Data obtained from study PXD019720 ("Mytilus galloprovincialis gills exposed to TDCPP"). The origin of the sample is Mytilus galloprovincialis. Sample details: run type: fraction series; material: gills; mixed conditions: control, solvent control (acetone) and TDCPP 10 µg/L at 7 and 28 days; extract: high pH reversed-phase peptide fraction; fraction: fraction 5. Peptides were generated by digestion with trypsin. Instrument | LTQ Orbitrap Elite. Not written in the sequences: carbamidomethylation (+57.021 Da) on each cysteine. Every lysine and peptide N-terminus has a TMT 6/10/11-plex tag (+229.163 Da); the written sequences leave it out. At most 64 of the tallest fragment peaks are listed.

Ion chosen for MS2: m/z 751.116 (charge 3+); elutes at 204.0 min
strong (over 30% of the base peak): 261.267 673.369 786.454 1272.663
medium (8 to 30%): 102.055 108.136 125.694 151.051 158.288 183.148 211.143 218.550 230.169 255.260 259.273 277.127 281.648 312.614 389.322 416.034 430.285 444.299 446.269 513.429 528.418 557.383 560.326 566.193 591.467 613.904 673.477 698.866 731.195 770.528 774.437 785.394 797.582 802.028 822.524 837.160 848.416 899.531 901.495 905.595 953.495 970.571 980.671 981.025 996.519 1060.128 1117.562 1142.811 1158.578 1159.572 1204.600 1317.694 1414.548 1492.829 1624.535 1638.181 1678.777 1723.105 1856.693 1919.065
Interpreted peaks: 673.48: y4+, 770.53: y5+ +P, 980.67: y7+ +PL, 444.30: b2+ +TI, 557.38: b3+ +L, 786.45: b5+ +DN, 1158.58: b8+ +NEE, 430.29: y2-NH3+, 102.06: imm(E), 230.17: intact tag, 1159.57: b8+ isotope
Putative peptide: TILDNNEEIPLPLLAK 0.90
Elemental formula: C97[13C]8H177N21[15N]2O30 | Matched intensity: 24% | Source protein: Sperm-associated antigen 17 (MGAL_10B059837, A0A8B6EU46) | Taxon: Mytilus galloprovincialis | Precursor neutral mass: 2250.326 Da | Order taken from the database: T1-I2, D4-N5, N6-E8, P10-L11, L13-K16